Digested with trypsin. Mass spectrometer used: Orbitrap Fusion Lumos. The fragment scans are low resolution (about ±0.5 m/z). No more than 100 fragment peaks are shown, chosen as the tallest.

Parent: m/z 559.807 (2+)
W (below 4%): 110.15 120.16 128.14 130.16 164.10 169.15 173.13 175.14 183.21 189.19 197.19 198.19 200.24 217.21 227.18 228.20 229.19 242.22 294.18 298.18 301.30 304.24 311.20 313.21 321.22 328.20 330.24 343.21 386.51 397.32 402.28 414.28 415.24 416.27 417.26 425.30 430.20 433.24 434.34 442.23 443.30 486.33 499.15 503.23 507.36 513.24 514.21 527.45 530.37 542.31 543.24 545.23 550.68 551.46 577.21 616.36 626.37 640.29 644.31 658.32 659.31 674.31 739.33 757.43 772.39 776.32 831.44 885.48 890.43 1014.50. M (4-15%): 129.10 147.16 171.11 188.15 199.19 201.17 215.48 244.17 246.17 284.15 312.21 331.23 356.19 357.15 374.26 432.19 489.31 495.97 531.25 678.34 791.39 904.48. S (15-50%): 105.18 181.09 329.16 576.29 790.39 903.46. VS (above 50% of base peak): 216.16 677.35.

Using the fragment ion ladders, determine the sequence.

Precursor record: m/z 559.807 | charge 2+ | neutral mass 1117.599 Da.

Starting from water plus a proton (19.018), the y series reads from the C-terminus:
y1 147.16: +128.14 = K/Q
y2 246.17: +99.01 = V
y3 374.26: +128.09 = K/Q
y4 489.31: +115.05 = D
y5 576.29: +86.98 = S
y6 677.35: +101.06 = T
y7 790.39: +113.04 = L/I
y8 903.46: +113.07 = L/I
From the final y ion to the full peptide (MH+): 215.15 = a gap that fits K/Q + S, or N + T (order open)

b-ion ladder, read starting at the N-terminus, from a single proton (1.007):
b2 216.16: +215.15 = a gap that fits K/Q + S, or N + T (order open)
b3 329.16: +113.00 = L/I
b4 442.23: +113.07 = L/I

Sequence with mass gaps: <gap 215.15>LLTSD(K/Q)V(K/Q). Mass does not tell L from I, so L stands for either.

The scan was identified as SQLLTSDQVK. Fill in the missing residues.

215.15: SQ, 215.091 by calculation
The peptide's calculated mass is 1117.598 Da.

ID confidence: firm
Peaks accounted for:
  129.10 y1-18
  147.16 y1
  188.15 a2
  199.19 b2-17
  216.16 b2
  229.19 y2-17
  246.17 y2
  311.20 b3-18
  312.21 b3-17
  329.16 b3
  356.19 y3-18
  374.26 y3
  414.28 a4
  442.23 b4
  489.31 y4
  576.29 y5
  577.21 y5 13C
  677.35 y6
  678.34 y6 13C
  772.39 y7-18
  790.39 y7
  791.39 y7 13C
  885.48 y8-18
  903.46 y8
  904.48 y8 13C
  1014.50 y9-17